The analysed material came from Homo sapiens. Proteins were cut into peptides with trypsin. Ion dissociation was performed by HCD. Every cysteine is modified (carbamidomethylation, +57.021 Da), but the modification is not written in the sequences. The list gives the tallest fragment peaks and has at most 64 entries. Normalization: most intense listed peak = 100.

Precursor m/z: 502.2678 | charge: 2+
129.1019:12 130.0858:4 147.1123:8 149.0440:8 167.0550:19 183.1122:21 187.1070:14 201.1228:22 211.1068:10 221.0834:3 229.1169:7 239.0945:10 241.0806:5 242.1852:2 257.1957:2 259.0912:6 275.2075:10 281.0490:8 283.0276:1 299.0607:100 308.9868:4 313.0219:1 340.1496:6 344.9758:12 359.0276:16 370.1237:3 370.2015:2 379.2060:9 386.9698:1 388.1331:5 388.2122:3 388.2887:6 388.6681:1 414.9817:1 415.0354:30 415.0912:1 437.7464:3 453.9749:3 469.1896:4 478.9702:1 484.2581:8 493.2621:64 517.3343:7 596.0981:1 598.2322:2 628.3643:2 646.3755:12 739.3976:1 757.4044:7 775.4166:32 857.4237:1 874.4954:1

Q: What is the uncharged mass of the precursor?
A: M = (m/z − 1.00728) × 2 = 1002.521 Da.

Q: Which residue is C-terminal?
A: Lysine, symbol K.

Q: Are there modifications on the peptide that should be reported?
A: Negative.

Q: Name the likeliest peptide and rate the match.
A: EVEEEIKK (0.99)

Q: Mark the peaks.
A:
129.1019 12 y1-H2O
130.0858 4 y1-NH3
147.1123 8 y1
149.0440 8 unknown
167.0550 19 unknown
183.1122 21 unknown
187.1070 14 unknown
201.1228 22 a2
211.1068 10 b2-H2O
221.0834 3 unknown
229.1169 7 b2
239.0945 10 unknown
241.0806 5 internal EE-H2O
242.1852 2 internal IK
257.1957 2 y2-H2O
259.0912 6 internal EE
275.2075 10 y2
281.0490 8 unknown
283.0276 1 unknown
299.0607 100 unknown
308.9868 4 unknown
313.0219 1 unknown
340.1496 6 b3-H2O
344.9758 12 unknown
359.0276 16 unknown
370.1237 3 internal EEE-H2O
370.2015 2 unknown
379.2060 9 y6-H2O^2
386.9698 1 unknown
388.1331 5 internal EEE
388.2122 3 y6^2
388.2887 6 y3
388.6681 1 unknown
414.9817 1 unknown
415.0354 30 unknown
415.0912 1 unknown
437.7464 3 y7^2
453.9749 3 unknown
469.1896 4 b4-H2O
478.9702 1 unknown
484.2581 8 unknown
493.2621 64 parent-H2O^2
517.3343 7 y4
596.0981 1 unknown
598.2322 2 b5-H2O
628.3643 2 y5-H2O
646.3755 12 y5
739.3976 1 unknown
757.4044 7 y6-H2O
775.4166 32 y6
857.4237 1 b7
874.4954 1 unknown

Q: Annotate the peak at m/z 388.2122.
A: Peak at m/z 388.2122, assigned y6^2: the last 6 residues (EEEIKK), charge 2+.